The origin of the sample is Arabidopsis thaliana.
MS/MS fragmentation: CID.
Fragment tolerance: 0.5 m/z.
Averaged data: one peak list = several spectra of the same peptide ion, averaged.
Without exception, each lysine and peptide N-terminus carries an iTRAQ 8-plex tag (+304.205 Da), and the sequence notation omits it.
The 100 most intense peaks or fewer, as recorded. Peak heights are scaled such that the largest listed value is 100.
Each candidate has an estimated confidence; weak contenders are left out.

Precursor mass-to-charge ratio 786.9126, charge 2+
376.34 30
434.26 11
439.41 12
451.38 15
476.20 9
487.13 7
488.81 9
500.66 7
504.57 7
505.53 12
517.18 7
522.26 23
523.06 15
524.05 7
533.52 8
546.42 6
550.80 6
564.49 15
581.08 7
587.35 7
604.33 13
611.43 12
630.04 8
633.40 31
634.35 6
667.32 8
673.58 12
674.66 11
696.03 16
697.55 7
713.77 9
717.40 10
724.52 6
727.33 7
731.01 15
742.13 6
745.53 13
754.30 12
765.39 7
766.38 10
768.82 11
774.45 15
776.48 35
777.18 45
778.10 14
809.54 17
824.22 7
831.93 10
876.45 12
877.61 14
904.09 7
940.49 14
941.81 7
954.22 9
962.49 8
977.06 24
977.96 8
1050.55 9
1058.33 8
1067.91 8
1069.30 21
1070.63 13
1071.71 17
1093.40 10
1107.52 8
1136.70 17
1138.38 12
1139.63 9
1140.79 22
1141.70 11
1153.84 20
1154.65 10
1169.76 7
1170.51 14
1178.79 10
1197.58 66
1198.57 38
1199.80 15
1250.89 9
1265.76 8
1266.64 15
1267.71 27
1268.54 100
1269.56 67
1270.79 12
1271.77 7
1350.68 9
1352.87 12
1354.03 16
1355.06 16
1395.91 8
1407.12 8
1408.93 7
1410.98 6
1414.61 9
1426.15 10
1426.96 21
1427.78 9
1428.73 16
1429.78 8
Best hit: AGAEMLVMAYGR
P(correct): 0.90
Mods: only the fixed ones
Chemical formula: C61[13C]7H113N18[15N]O19S2
Calculated mass: 1571.8107 Da
Share of listed intensity explained: 19%
Order not shown by the fragments: V7-M8, Y10-R12
Assigned peaks:
m/z 1197.58: y11
m/z 1198.57: y11 M+1
m/z 633.40: b4
m/z 376.34: b1
m/z 1140.79: y10
m/z 809.54: y7
m/z 940.49: y8
m/z 877.61: b6
m/z 1141.70: y10 M+1
m/z 1178.79: b9
m/z 1107.52: b8
m/z 504.57: b3
m/z 634.35: b4 M+1